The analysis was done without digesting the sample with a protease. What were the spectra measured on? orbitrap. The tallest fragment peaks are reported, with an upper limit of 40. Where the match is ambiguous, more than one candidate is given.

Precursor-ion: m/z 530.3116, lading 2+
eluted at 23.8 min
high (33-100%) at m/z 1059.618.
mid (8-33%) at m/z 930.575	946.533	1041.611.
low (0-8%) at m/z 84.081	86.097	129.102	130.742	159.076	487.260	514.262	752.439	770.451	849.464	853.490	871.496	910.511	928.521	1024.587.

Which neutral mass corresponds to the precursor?
Take the m/z, subtract 1.00728, multiply what remains by 2, and you get 1058.609 Da.

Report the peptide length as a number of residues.
Peptide length = 9 residues.

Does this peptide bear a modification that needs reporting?
The answer is no.

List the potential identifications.
EIRDKKTGL 99%

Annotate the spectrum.
imm K-NH3 (84.08); imm L/I (86.10); b4 (514.26); b6-H2O (752.44); b6 (770.45); b7-H2O (853.49); b7 (871.50); b8-H2O (910.51); b8 (928.52); y8 (930.58); precursor (1059.62)

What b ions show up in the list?
b4, b6, b7 and b8.